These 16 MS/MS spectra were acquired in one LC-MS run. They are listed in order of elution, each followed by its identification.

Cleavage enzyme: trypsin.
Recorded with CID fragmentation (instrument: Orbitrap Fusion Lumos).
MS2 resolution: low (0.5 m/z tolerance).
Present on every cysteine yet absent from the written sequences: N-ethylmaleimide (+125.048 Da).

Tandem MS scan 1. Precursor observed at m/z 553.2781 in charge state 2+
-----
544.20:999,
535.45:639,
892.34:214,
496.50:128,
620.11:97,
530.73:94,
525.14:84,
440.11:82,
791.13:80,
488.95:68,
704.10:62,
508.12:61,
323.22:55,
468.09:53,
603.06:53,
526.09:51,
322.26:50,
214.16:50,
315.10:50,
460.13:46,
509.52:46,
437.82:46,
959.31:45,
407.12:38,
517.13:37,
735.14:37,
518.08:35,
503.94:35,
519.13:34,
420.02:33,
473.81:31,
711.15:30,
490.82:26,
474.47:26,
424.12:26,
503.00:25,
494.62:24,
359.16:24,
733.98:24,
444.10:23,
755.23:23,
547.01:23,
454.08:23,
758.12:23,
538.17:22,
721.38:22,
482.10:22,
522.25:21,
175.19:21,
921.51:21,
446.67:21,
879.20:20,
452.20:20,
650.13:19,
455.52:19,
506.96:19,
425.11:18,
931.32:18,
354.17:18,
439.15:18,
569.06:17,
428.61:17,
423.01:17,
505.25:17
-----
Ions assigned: 359.16 (y3 +ALR), 603.06 (y5 +ED), 704.10 (y6 +T), 791.13 (y7 +S), 892.34 (y8 +T), 214.16 (b2 +VN), 315.10 (b3 +T), 503.00 (b5 +ST), 931.32 (b9), 544.20 (p-18^2)
Ranking:
- VNTSTEDALR | probable
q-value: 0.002
Measured neutral mass: 1104.542 Da

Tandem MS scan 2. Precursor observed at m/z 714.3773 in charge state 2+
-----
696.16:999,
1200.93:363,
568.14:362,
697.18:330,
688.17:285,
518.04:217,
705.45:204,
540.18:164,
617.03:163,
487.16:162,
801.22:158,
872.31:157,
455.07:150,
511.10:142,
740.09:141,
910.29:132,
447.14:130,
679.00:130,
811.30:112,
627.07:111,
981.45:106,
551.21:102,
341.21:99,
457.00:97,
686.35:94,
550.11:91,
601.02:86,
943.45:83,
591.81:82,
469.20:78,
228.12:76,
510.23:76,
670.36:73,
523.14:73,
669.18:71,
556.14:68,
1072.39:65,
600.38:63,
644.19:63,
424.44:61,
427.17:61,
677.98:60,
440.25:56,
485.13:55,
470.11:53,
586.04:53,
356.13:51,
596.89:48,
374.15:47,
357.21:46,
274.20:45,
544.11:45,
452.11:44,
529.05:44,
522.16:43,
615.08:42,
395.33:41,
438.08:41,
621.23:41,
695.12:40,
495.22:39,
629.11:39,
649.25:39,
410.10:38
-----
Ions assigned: 447.14 (y4), 518.04 (y5 +A), 617.03 (y6 +V), 688.17 (y7 +A), 801.22 (y8 +I), 872.31 (y9 +A), 943.45 (y10 +A), 1072.39 (y11 +E), 601.02 (y12^2 +Q), 228.12 (b2 +VQ), 356.13 (b3 +Q), 485.13 (b4 +E), 556.14 (b5 +A), 627.07 (b6 +A), 740.09 (b7 +I), 811.30 (b8 +A), 910.29 (b9 +V), 981.45 (b10 +A), 591.81 (y12-18^2), 457.00 (a4), 705.45 (p-18^2)
Ranking:
- VQQEAAIAVANADK | confident
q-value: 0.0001
Measured neutral mass: 1426.740 Da

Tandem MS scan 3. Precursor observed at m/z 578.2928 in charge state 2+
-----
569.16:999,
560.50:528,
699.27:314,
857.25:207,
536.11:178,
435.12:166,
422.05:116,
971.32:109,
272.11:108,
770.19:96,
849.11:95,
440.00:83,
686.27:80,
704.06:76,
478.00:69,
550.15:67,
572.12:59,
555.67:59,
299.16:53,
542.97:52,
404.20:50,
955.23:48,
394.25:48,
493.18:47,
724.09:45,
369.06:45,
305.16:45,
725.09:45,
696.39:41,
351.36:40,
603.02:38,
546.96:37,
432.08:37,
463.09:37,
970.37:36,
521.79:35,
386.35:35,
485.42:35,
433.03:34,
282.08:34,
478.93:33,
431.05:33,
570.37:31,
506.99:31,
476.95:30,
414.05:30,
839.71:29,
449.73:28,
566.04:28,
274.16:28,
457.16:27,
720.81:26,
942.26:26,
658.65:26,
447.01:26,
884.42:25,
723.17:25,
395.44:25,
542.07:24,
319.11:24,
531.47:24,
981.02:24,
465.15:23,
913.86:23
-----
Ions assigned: 272.11 (y2 +PR), 435.12 (y3 +Y), 536.11 (y4 +T), 699.27 (y5 +Y), 770.19 (y6 +A), 857.25 (y7 +S), 970.37 (y8 +L), 299.16 (b3 +QGL), 457.16 (b5 +SA), 884.42 (b8 +YTY), 282.08 (b3-17), 369.06 (b4-17), 440.00 (b5-17), 569.16 (p-18^2)
Ranking:
- QGLSAYTYPR | confident
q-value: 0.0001
Measured neutral mass: 1154.571 Da

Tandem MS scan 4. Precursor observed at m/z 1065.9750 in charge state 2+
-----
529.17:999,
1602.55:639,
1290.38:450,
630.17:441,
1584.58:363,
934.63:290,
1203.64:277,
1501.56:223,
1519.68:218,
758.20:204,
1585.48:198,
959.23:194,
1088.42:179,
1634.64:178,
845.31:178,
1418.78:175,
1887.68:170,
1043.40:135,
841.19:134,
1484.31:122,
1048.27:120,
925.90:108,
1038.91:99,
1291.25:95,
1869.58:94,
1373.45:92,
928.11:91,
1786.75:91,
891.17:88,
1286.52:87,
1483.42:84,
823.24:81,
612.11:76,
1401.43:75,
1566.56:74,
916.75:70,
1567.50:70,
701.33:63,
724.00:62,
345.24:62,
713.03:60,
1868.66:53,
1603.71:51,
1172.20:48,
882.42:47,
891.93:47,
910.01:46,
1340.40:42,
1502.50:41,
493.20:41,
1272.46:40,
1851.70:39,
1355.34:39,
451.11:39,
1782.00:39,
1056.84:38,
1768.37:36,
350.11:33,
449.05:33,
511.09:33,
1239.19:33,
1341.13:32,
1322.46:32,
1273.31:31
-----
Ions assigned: 345.24 (y3 +TPK), 529.17 (y5 +PS), 630.17 (y6 +T), 701.33 (y7 +A), 758.20 (y8 +G), 845.31 (y9 +S), 959.23 (y10 +N), 1088.42 (y11 +E), 1203.64 (y12 +D), 1290.38 (y13 +S), 1418.78 (y14 +Q), 1519.68 (y15 +T), 1634.64 (y16 +D), 891.17 (y17^2 +F), 1868.66 (y18 +S), 934.63 (y18^2), 350.11 (b3 +YVS), 612.11 (b5 +FD), 713.03 (b6 +T), 841.19 (b7 +Q), 928.11 (b8 +S), 1043.40 (b9 +D), 1172.20 (b10 +E), 1286.52 (b11 +N), 1373.45 (b12 +S), 1501.56 (b14 +GA), 1602.55 (b15 +T), 1786.75 (b17 +PS), 1887.68 (b18 +T), 511.09 (y5-18), 1272.46 (y13-18), 1401.43 (y14-17), 882.42 (y17-18^2), 1851.70 (y18-17), 925.90 (y18-18^2), 823.24 (b7-18), 1355.34 (b12-18), 1483.42 (b14-18), 1484.31 (b14-17), 1584.58 (b15-18), 1869.58 (b18-18), 1056.84 (p-18^2), 1273.31 (y13-18+i), 1291.25 (y13+i), 1603.71 (b15+i)
Ranking:
- YVSFDTQSDENSGATPSTPK | confident
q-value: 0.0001
Measured neutral mass: 2129.935 Da

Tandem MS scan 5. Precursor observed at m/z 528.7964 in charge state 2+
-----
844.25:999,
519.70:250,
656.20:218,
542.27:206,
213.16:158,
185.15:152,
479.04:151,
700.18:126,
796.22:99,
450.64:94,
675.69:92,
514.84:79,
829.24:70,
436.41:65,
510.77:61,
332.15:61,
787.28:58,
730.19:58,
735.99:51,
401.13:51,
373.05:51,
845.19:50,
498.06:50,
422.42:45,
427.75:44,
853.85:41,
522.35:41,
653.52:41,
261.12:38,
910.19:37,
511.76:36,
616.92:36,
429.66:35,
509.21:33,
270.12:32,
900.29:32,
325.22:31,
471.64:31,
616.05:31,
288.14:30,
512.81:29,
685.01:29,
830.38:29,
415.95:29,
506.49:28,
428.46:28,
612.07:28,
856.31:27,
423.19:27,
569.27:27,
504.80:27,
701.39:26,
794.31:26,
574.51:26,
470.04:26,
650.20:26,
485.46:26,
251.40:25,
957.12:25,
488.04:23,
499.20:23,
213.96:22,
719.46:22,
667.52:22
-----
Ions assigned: 261.12 (y3 +GGK), 332.15 (y4 +A), 542.27 (y6 +PI), 656.20 (y7 +N), 787.28 (y8 +M), 844.25 (y9 +G), 479.04 (y10^2 +L), 213.16 (b2 +VL), 270.12 (b3 +G), 401.13 (b4 +M), 612.07 (b6 +NP), 796.22 (b8 +IA), 498.06 (b5-17), 185.15 (a2), 373.05 (a4), 519.70 (p-18^2), 845.19 (y9+i)
Ranking:
- VLGMNPIAGGK | confident
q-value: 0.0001
Measured neutral mass: 1055.578 Da

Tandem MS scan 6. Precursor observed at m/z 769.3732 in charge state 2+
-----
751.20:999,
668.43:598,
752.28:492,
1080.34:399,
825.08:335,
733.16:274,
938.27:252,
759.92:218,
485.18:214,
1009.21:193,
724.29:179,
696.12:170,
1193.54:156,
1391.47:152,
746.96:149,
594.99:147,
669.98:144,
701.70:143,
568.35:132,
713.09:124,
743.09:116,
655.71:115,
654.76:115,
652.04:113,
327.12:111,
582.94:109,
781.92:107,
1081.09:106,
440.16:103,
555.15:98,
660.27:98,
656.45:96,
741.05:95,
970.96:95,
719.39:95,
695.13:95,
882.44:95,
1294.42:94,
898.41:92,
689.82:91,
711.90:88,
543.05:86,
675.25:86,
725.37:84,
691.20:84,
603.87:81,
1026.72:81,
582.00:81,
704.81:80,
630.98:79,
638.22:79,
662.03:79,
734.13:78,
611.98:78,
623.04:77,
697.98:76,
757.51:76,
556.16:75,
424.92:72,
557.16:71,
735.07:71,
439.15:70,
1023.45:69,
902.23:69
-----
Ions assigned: 439.15 (y3 +YEK), 696.12 (y5 +QE), 825.08 (y6 +E), 938.27 (y7 +L), 1009.21 (y8 +A), 1080.34 (y9 +A), 1193.54 (y10 +I), 1294.42 (y11 +T), 713.09 (b7), 1391.47 (b12), 327.12 (b3-18), 440.16 (b4-18), 582.00 (b6-18), 695.13 (b7-18)
Ranking:
- NETIAALEQEYEK | confident
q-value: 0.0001
Measured neutral mass: 1536.732 Da

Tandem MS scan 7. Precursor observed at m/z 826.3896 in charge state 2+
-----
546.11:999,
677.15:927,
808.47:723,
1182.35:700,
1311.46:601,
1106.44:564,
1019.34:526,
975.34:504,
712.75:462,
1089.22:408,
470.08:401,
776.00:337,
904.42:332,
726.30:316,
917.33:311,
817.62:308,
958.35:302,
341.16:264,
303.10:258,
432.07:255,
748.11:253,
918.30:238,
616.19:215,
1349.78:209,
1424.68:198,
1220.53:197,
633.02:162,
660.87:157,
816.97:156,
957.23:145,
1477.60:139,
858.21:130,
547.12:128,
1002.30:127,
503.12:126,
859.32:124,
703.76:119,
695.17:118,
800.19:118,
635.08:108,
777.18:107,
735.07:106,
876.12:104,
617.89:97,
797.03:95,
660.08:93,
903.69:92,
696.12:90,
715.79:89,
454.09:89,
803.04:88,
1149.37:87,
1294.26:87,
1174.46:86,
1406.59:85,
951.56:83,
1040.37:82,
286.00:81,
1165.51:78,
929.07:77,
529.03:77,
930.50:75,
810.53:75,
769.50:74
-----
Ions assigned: 303.10 (y2 +QR), 432.07 (y3 +E), 546.11 (y4 +N), 677.15 (y5 +M), 904.42 (y7 +QV), 1019.34 (y8 +D), 1182.35 (y9 +Y), 1311.46 (y10 +E), 712.75 (y11^2 +L), 769.50 (y12^2 +L), 341.16 (b3 +NLL), 470.08 (b4 +E), 748.11 (b6 +YD), 975.34 (b8 +QV), 1106.44 (b9 +M), 1220.53 (b10 +N), 1477.60 (b12 +EQ), 286.00 (y2-17), 529.03 (y4-17), 660.08 (y5-17), 1002.30 (y8-17), 1165.51 (y9-17), 1406.59 (y11-18), 616.19 (b5-17), 858.21 (b7-18), 958.35 (b8-17), 817.62 (p-18^2), 547.12 (y4+i)
Ranking:
- NLLEYDQVMNEQR | confident
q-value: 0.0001
Measured neutral mass: 1650.765 Da

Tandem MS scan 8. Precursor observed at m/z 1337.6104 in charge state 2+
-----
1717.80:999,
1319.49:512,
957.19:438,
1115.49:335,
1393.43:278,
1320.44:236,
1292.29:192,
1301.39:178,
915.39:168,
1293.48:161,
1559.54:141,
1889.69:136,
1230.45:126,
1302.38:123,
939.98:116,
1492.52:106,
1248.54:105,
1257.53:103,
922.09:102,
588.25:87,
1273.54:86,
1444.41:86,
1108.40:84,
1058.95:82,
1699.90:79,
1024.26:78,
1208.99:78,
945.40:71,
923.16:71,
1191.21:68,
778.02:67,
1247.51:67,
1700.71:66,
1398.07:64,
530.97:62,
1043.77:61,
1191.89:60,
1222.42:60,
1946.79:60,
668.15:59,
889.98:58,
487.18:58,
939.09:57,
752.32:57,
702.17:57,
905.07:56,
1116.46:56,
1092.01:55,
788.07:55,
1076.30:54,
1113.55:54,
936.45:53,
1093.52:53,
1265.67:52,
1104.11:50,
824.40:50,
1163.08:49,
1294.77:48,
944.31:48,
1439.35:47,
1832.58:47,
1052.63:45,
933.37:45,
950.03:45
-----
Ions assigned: 487.18 (y5), 588.25 (y6 +T), 915.39 (y9 +NNV), 1115.49 (y11 +AE), 1230.45 (y12 +D), 1393.43 (y13 +Y), 1492.52 (y14 +V), 1717.80 (y16 +PQ), 1832.58 (y17 +D), 1889.69 (y18 +G), 945.40 (y18^2), 1208.99 (y23^2), 957.19 (b9), 1444.41 (b13), 1559.54 (b14 +D), 824.40 (b8-18), 939.09 (b9-18), 1116.46 (y11+i)
Ranking:
- WAGLNENGDPQVYDAENNVTSGPAR | probable
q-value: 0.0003
Measured neutral mass: 2673.206 Da

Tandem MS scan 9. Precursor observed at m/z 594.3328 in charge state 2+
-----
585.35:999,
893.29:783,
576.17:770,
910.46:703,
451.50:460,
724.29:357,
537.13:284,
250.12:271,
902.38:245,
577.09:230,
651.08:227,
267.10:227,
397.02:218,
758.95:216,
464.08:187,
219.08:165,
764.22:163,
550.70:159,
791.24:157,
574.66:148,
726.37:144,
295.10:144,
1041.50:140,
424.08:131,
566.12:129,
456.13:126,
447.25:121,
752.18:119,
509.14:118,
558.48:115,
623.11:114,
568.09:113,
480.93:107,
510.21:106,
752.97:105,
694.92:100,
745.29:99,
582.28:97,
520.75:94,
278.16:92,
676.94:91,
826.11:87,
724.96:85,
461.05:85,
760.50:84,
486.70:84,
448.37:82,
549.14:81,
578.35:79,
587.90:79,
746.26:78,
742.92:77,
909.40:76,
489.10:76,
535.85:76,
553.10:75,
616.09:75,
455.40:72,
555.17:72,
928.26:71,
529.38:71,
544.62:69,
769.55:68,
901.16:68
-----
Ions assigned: 397.02 (y3 +HLK), 623.11 (y5 +LL), 724.29 (y6 +T), 910.46 (y7 +W), 278.16 (b2 +NY), 464.08 (b3 +W), 791.24 (b6 +TLL), 928.26 (b7 +H), 1041.50 (b8 +L), 250.12 (a2), 537.13 (y8^2 or a4), 585.35 (p-18^2)
Ranking:
- NYWTLLHLK | probable
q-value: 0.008
Measured neutral mass: 1186.651 Da

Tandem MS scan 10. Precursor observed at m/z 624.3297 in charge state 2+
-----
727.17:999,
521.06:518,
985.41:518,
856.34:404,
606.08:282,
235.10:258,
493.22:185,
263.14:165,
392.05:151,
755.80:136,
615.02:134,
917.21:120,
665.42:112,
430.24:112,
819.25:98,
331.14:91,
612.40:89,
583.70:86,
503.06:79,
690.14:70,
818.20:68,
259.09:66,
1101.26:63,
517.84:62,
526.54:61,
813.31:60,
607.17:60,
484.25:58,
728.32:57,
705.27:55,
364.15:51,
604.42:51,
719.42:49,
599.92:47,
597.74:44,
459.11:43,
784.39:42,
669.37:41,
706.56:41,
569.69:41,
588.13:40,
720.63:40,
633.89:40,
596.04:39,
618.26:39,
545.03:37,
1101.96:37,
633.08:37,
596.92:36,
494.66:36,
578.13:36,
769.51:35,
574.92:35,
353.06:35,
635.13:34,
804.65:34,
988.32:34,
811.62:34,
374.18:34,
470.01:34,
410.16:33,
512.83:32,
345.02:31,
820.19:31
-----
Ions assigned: 331.14 (y3 +ALK), 430.24 (y4 +V), 727.17 (y7 +PTV), 856.34 (y8 +E), 985.41 (y9 +E), 493.22 (y9^2), 263.14 (b2 +DF), 392.05 (b3 +E), 521.06 (b4 +E), 618.26 (b5 +P), 818.20 (b7 +TV), 917.21 (b8 +V), 988.32 (b9 +A), 503.06 (b4-18), 235.10 (a2), 615.02 (p-18^2), 728.32 (y7+i)
Ranking:
- DFEEPTVVALK | confident
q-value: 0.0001
Measured neutral mass: 1246.645 Da

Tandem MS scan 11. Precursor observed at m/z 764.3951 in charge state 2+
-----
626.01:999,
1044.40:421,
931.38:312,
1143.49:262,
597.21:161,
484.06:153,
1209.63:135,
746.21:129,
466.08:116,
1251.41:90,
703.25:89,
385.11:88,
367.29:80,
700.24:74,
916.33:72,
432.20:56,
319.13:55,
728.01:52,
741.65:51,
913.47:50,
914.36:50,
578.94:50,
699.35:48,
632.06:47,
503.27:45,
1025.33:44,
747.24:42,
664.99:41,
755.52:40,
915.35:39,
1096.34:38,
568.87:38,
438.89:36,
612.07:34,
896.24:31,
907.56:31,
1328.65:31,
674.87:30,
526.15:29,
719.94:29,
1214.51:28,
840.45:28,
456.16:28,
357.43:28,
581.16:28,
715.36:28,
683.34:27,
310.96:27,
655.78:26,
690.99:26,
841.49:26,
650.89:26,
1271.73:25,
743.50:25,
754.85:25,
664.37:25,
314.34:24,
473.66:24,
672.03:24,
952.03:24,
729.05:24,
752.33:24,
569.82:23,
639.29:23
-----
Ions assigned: 319.13 (y3 +TAK), 432.20 (y4 +L), 503.27 (y5 +A), 703.25 (y7 +AE), 931.38 (y8 +C), 1044.40 (y9 +L), 1143.49 (y10 +V), 1214.51 (y11 +A), 1328.65 (y13 +GG), 700.24 (y14^2 +A), 385.11 (b6), 484.06 (b7 +V), 597.21 (b8 +L), 896.24 (b10 +CA), 1025.33 (b11 +E), 1096.34 (b12 +A), 1209.63 (b13 +L), 456.16 (a7), 466.08 (b7-18 or y8^2)
Ranking:
- GAAGGAVLCAEALTAK | confident
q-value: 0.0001
Measured neutral mass: 1526.776 Da

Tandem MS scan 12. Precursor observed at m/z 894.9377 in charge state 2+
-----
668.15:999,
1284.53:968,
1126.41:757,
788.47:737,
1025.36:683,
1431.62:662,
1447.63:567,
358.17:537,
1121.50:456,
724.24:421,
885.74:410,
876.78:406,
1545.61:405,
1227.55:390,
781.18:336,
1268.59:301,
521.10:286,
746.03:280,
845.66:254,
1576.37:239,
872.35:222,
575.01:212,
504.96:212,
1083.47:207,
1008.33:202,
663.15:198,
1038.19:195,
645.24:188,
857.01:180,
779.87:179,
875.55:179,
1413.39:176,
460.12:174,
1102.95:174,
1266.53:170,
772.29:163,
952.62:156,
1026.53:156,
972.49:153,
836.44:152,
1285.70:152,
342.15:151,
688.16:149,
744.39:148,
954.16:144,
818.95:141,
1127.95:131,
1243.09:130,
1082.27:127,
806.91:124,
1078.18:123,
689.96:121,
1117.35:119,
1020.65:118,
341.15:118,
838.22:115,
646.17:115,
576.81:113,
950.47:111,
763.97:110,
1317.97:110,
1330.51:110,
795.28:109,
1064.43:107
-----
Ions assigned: 358.17 (y3 +NPK), 521.10 (y4 +Y), 668.15 (y5 +F), 781.18 (y6 +I), 1025.36 (y8 +ED), 1126.41 (y9 +T), 1227.55 (y10 +T), 1284.53 (y11 +G), 1447.63 (y12 +Y), 724.24 (y12^2), 1576.37 (y13 +E), 342.15 (b3 +VIE), 504.96 (b4 +Y), 663.15 (b6 +GT), 1008.33 (b9 +TED), 1121.50 (b10 +I), 1268.59 (b11 +F), 1431.62 (b12 +Y), 1545.61 (b13 +N), 341.15 (y3-17), 1266.53 (y11-18), 645.24 (b6-18), 885.74 (p-18^2), 1026.53 (y8+i), 1285.70 (y11+i)
Ranking:
- VIEYGTTEDIFYNPK | confident
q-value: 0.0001
Measured neutral mass: 1787.861 Da

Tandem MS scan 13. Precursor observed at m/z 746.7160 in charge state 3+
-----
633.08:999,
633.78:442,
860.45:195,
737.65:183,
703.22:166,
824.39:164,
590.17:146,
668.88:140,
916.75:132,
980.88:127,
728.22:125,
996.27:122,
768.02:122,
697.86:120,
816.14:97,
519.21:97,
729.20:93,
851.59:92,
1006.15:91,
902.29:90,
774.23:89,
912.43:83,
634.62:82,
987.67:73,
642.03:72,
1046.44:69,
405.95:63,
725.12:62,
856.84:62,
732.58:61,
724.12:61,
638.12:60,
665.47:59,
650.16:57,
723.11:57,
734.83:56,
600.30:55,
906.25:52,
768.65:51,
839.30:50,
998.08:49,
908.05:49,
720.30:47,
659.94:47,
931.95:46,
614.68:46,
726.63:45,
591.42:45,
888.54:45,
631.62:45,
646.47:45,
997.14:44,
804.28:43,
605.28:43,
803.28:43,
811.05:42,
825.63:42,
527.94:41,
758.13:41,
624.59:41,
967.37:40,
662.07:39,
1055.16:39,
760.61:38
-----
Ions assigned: 405.95 (y3 +QMK), 519.21 (y4 +L), 590.17 (y5 +A), 703.22 (y6 +L), 774.23 (y7 +A), 902.29 (y8 +Q), 839.30 (y15^2), 1006.15 (y18^2 +HPV), 803.28 (b7), 668.88 (b12^2), 768.02 (b14^2 +QA), 860.45 (b16^2 +LA), 916.75 (b17^2 +L), 980.88 (b18^2 +Q), 1046.44 (b19^2 +M)
Ranking:
- INHPVQNAGEEFQALALQMK | confident
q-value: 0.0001
Measured neutral mass: 2237.126 Da

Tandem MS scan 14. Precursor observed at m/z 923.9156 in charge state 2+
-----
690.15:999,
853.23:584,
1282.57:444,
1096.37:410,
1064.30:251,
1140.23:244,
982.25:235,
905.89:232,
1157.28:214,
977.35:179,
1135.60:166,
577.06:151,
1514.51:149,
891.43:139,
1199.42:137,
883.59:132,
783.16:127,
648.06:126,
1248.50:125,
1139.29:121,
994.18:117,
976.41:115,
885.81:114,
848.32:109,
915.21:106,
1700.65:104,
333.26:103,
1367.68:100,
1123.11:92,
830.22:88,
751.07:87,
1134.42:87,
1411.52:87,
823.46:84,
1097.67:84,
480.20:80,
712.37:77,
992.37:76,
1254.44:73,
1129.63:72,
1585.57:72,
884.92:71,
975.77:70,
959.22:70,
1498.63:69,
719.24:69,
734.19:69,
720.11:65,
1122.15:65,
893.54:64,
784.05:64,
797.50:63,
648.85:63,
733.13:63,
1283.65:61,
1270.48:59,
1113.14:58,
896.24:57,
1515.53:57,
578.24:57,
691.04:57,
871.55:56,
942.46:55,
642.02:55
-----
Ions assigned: 480.20 (y4), 690.15 (y6 +PL), 853.23 (y7 +Y), 982.25 (y8 +E), 1096.37 (y9 +N), 1282.57 (y10 +W), 1411.52 (y11 +E), 1498.63 (y12 +S), 751.07 (b6), 994.18 (b8 +NE), 1157.28 (b9 +Y), 1254.44 (b10 +P), 1514.51 (b12 +LF), 1585.57 (b13 +A), 1700.65 (b14 +D), 733.13 (b6-18), 734.19 (b6-17), 1139.29 (b9-18), 1140.23 (b9-17), 691.04 (y6+i), 1283.65 (y10+i), 1515.53 (b12+i)
Ranking:
- FSNSEWNEYPLFADK | confident
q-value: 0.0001
Measured neutral mass: 1845.817 Da

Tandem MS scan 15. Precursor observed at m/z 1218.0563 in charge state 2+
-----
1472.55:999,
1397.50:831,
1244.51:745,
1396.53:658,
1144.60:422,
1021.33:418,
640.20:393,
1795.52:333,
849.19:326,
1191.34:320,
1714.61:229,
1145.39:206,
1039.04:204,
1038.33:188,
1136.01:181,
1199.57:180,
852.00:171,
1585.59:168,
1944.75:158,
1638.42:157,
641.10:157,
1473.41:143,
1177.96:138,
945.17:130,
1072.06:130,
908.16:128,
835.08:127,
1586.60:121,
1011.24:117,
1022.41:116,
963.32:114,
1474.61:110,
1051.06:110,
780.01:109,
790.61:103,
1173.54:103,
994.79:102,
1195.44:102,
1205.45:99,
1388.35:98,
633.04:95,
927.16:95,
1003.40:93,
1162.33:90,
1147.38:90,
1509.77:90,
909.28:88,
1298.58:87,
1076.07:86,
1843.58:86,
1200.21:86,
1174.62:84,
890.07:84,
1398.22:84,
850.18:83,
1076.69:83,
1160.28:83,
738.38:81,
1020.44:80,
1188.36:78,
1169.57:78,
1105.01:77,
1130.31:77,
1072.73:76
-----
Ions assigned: 633.04 (y5), 849.19 (y7 +SE), 1147.38 (y10 +ANI), 1244.51 (y11 +P), 1472.55 (y12 +C), 1585.59 (y13 +I), 1714.61 (y14 +E), 1843.58 (y15 +E), 1944.75 (y16 +T), 1072.73 (y19^2 +AGA), 850.18 (b8), 963.32 (b9 +I), 1191.34 (b10 +C), 1586.60 (b14), 1130.31 (y10-17)
Ranking:
- YQAGATEEICPANISEEISER | confident
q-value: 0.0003
Measured neutral mass: 2434.098 Da

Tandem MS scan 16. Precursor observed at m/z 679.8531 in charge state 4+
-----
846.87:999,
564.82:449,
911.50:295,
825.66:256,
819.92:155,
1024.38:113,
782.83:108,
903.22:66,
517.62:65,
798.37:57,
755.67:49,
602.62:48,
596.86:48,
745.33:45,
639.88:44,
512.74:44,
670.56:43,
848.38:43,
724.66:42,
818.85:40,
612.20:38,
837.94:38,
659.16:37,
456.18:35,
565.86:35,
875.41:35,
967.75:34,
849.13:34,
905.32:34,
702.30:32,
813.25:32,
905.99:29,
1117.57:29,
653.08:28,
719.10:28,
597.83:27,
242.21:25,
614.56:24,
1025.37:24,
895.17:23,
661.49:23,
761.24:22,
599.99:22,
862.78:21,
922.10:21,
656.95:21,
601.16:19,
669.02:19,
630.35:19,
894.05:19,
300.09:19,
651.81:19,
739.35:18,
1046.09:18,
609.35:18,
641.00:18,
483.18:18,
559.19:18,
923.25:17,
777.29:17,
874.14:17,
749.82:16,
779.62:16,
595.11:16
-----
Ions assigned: 798.37 (y13^2), 846.87 (y14^2 +P), 564.82 (y14^3), 1117.57 (y19^2), 825.66 (y21^3 +QL), 612.20 (b5), 911.50 (b8 +GLE), 819.92 (y21-18^3), 1024.38 (b9 or y17^2)
Ranking:
- LQQLEGLEIPFGELDTRPFRDDK | confident
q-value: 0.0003
Measured neutral mass: 2715.383 Da